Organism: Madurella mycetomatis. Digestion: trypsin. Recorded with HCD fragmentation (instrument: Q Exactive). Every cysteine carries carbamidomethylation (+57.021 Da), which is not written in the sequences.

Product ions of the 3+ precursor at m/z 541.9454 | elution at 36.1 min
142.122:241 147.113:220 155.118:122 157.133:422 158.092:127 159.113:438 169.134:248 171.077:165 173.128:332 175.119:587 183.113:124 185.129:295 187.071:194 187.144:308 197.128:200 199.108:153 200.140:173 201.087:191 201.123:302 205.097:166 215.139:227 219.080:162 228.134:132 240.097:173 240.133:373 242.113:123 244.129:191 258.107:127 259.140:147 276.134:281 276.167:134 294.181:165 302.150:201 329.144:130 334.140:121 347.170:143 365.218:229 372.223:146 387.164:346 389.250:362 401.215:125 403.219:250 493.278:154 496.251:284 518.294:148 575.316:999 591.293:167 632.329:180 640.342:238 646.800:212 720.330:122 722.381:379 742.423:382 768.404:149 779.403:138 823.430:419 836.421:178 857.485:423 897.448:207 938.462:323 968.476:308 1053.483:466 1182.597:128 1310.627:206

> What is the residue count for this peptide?
It contains 14 residues.

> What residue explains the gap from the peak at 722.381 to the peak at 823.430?
The observed gap, 101.049, agrees with the residue mass of threonine (T), 101.048.

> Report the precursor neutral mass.
1622.814 Da, where the mass equals 3 times (m/z − 1.00728).

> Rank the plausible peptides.
LTVEKDDTFGELTR (prob. 99%)

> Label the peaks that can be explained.
158.092 (y1-NH3), 175.119 (y1), 187.144 (a2), 197.128 (b2-H2O), 215.139 (b2), 259.140 (y2-NH3), 276.167 (y2), 334.140 (int FGE), 372.223 (y3-NH3), 389.250 (y3), 518.294 (y4), 575.316 (y5), 591.293 (y10++), 722.381 (y6), 823.430 (y7), 938.462 (y8), 1053.483 (y9), 1310.627 (y11)

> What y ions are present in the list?
y1, y2, y3, y4, y5, y6, y7, y8, y9, y10 and y11.

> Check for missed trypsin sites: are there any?
Yes; the enzyme missed 1, after K5.

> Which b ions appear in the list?
b2.

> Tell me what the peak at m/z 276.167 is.
m/z 276.167, ion y2, the last 2 residues (TR), charge 1+.